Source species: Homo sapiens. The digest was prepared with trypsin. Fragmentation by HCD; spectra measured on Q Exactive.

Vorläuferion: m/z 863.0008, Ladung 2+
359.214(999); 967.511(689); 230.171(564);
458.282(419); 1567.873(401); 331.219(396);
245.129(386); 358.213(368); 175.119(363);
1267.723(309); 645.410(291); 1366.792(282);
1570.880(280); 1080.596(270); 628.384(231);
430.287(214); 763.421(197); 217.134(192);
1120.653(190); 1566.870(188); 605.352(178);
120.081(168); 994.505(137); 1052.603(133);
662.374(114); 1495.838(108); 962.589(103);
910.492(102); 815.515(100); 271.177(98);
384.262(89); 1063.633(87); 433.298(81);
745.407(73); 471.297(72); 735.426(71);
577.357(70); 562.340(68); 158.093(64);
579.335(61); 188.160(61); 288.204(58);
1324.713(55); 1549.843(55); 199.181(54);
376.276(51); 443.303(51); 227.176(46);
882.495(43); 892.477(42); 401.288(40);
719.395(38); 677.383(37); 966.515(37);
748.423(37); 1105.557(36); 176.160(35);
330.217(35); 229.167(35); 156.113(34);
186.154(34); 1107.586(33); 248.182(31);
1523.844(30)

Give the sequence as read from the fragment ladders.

Taking the precursor at m/z 863.0008 with its charge of 2+, we get a neutral mass of 1723.987 Da.

y ladder (C-terminus first), start = water + proton (19.018):
y1 175.119: +156.101 = R
y2 288.204: +113.085 = L/I
y3 401.288: +113.084 = L/I
y5 645.410: +244.122 = a gap that may be F + P, or L/I + M (this step gives no order)
y7 815.515: +170.105 = a gap that may be A + V, or G + L/I (this step gives no order)
y8 962.589: +147.074 = F
y9 1063.633: +101.044 = T
y10 1120.653: +57.020 = G
y11 1267.723: +147.070 = F
y12 1366.792: +99.069 = V
Remaining mass between the last y ion and MH+: 358.20 = E with the terminal +229.16

The b-ion series, read from the N-terminus, with a start of 1.007 (one proton):
b1 359.214: +358.207 = E with the terminal +229.16
b2 458.282: +99.068 = V
b3 605.352: +147.070 = F
b4 662.374: +57.022 = G
b5 763.421: +101.047 = T
b6 910.492: +147.071 = F
b7 967.511: +57.019 = G
b8 1080.596: +113.085 = L/I
b10 1324.713: +244.117 = a gap that may be F + P, or L/I + M (this step gives no order)
MH+ less water exceeds the last b ion by 382.27, corresponding to a gap of unknown composition

That gives [TMT6plex]-EVFGTFGL[244.117 Da]LLR; these steps do not settle the rest. Any L could be I.

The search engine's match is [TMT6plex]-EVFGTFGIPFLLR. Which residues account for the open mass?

244.117 Da is PF, whose residues add up to 244.121.
Whole peptide: calculated 1723.986 Da, measured 1723.987.

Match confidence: high
Annotation:
359.214 b(1)
967.511 b(7)
230.171 cleaved tag
458.282 b(2)
331.219 a(1)
245.129 int. PF
358.213 int. IPF
175.119 y(1)
1267.723 y(11)
645.410 y(5)
1366.792 y(12)
1080.596 b(8)
628.384 y(5)-NH3
430.287 a(2)
763.421 b(5)
217.134 int. PF-CO
1120.653 y(10)
605.352 b(3)
120.081 imm. F
1052.603 a(8)
662.374 b(4)
962.589 y(8)
910.492 b(6)
815.515 y(7)
271.177 y(2)-NH3
384.262 y(3)-NH3
1063.633 y(9)
745.407 b(5)-H2O
471.297 int. IPFL
735.426 a(5)
577.357 a(3)
158.093 y(1)-NH3
288.204 y(2)
1324.713 b(10)
199.181 int. LL-CO
227.176 int. LL
882.495 a(6)
892.477 b(6)-H2O
401.288 y(3)